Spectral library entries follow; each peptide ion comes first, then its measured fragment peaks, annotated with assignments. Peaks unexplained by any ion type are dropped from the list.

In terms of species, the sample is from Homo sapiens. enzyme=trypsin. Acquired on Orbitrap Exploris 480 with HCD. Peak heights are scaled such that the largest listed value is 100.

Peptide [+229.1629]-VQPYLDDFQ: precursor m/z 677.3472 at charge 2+
120.081 80 immonium F
136.076 7 immonium Y
147.076 73 y1
229.118 3 int LD
230.170 19 tag ion
231.061 3 int DD
233.128 9 int PY-CO
261.123 6 int PY
277.119 5 y2-NH3
294.144 13 y2
301.244 13 a1
329.238 30 b1
344.146 6 int LDD
429.305 8 a2
457.297 100 b2
489.234 4 int PYLD
554.352 5 b3
604.258 4 int PYLDD
689.415 15 a4
717.413 35 b4
830.501 7 b5
945.524 10 b6
1060.551 36 b7
Est. probability: 99%

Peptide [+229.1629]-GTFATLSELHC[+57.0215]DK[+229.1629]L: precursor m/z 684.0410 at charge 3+
110.071 100 immonium H
120.081 38 immonium F
230.170 48 tag ion
451.245 8 y5²⁺
489.359 24 y2
535.312 5 b3
604.387 20 y3
606.342 15 b4
707.392 22 b5
764.417 32 y4
820.474 9 b6
889.501 5 b7-H2O
901.490 18 y5
907.511 11 b7
1018.539 6 b8-H2O
1036.551 17 b8
1149.622 9 b9
Est. probability: 99%

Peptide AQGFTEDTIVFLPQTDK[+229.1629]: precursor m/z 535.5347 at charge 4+
120.081 100 immonium F
183.076 15 b2-NH3
187.145 15 int TI-CO
200.102 32 b2
211.144 12 int LP
213.160 17 int IV
215.140 9 int TI
219.149 36 int VF-CO
226.118 32 int PQ
230.171 39 tag ion
247.144 37 int VF
257.123 13 b3
346.125 8 int TED
376.275 87 y1
400.227 28 y5-H2O²⁺
409.236 31 y5²⁺
491.302 60 y2
592.351 76 y3
702.395 16 y4-H2O
703.388 28 y4-NH3
720.407 14 y4
799.453 15 y5-H2O
817.461 40 y5
Est. probability: 99%

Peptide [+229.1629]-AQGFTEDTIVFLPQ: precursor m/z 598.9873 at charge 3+
120.081 89 immonium F
147.076 35 y1
213.161 5 int IV
217.082 5 int DT
227.103 10 y2-NH3
230.170 45 tag ion
244.129 100 y2
247.145 6 int VF
301.207 7 b1
346.126 6 int TED
429.267 12 b2
486.287 35 b3
605.360 15 a4
633.357 30 b4
734.402 15 b5
863.447 11 b6
978.472 13 b7
979.474 16 b7 13C
1061.509 9 b8-H2O
1079.524 7 b8
Est. probability: 99%